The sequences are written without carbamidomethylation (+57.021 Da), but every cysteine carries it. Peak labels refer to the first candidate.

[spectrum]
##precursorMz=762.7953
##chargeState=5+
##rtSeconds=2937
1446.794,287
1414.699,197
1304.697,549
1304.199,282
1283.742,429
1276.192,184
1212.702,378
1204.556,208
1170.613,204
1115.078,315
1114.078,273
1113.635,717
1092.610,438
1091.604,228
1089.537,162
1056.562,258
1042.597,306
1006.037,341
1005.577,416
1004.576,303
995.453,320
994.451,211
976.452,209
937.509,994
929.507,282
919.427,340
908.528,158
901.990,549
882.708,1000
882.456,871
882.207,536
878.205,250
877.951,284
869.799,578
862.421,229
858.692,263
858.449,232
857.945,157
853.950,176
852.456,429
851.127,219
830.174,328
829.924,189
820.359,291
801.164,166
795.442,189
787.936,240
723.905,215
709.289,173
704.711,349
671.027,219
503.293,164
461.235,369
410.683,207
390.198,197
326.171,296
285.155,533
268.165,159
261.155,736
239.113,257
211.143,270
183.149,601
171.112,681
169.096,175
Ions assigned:
261.155  y(3) +GGK
390.198  y(4) +E
461.235  y(5) +A
929.507  y(9)
1042.597  y(10) +L
1113.635  y(11) +A
1212.702  y(12) +V
1283.742  y(13) +A
1446.794  y(14) +Y
723.905  y(14)^2+
787.936  y(15)^2+ +Q
852.456  y(16)^2+ +E
901.990  y(17)^2+ +V
937.509  y(18)^2+ +A
1006.037  y(19)^2+ +H
671.027  y(19)^3+
1056.562  y(20)^2+ +T
704.711  y(20)^3+
1114.078  y(21)^2+ +D
1170.613  y(22)^2+ +I
1304.199  y(25)^2+ +GPL
869.799  y(25)^3+
171.112  b(2) +IG
285.155  b(3) +N
183.149  PL-CO internal
211.143  PL internal
239.113  TH internal
268.165  GPL internal
326.171  PLD internal
1304.697  y(25)^2+ isotope
Interpretation: IGNPLDENNHVGPLIDTHAVEQYAVALNRVVAEGGK (near certain)
Modified residues: none; Calculated monoisotopic mass: 3808.9496 Da; Mass error: -2.5 ppm; Bond coverage: 20 of 35; Protein match: aldehyde dehydrogenase (NAD(+)) (Fjoh_1225, A5FKL2); Position in protein: 332-367; Observed mass: 3808.940 Da; Order not fixed by the main ion series: I1-G2, P4-V11, G12-L14, N28-V31, G34-K36

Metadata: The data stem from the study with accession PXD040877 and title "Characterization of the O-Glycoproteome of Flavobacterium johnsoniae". Sampled organism(s): Flavobacterium johnsoniae UW101. Sample details: strain: UW101; extract: SDS-PAGE gel bands, trypsin digest. The peptides come from proteins digested with trypsin. Measurements were performed with Orbitrap Fusion Lumos as the instrument.